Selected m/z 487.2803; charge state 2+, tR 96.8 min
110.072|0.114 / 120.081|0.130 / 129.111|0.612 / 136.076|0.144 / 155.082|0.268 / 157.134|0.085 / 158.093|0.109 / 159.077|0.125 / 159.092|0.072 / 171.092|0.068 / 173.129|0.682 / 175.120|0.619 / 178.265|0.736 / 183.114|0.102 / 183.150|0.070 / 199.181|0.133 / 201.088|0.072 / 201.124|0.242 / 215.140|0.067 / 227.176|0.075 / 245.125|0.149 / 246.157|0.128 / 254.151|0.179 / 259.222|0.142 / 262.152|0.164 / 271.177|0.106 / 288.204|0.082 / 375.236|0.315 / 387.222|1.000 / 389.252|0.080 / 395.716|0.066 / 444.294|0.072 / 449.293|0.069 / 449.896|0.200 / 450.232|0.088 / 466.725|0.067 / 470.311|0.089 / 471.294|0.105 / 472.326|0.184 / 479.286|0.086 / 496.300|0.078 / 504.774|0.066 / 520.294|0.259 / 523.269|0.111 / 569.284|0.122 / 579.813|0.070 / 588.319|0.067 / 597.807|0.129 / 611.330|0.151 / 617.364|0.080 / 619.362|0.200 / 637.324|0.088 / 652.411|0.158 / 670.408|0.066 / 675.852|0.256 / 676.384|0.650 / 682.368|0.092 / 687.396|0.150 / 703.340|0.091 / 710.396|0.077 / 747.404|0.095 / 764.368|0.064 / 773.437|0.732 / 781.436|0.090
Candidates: {"SIPGVMTIR": "confident, 99%"}
Modified residues: none
Calculated mass: 972.5426 Da
Bond coverage: 7 of 8
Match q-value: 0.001
Order taken from the database: S1-I2
Ions assigned: y(1) = 175.120 | y(2) = 288.204 | y(3) = 389.252 | y(4) = 520.294 | y(5) = 619.362 | y(6) = 676.384 | y(7) = 773.437 | y(7)^2 = 387.222 | b(2) = 201.124 | y(1)-17 = 158.093 | y(2)-17 = 271.177 | b(2)-18 = 183.114 | b(8)-18 = 781.436 | a(2) = 173.129 | int(PG) = 155.082 | int(TI) = 215.140 | int(PGV) = 254.151

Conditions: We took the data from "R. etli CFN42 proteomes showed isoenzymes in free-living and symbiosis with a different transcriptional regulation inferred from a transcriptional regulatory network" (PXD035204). The sample comes from Rhizobium etli CFN 42. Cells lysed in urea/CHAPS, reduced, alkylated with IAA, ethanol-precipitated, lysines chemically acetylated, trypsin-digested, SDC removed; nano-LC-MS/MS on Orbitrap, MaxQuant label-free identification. Conditions of this sample: strain: CFN42; material: bacteroids from root nodules; setting: symbiosis with Phaseolus vulgaris; time: 18 days post-inoculation. Peptides were produced with trypsin as the protease. Acquisition details: instrument LTQ, fragmentation HCD.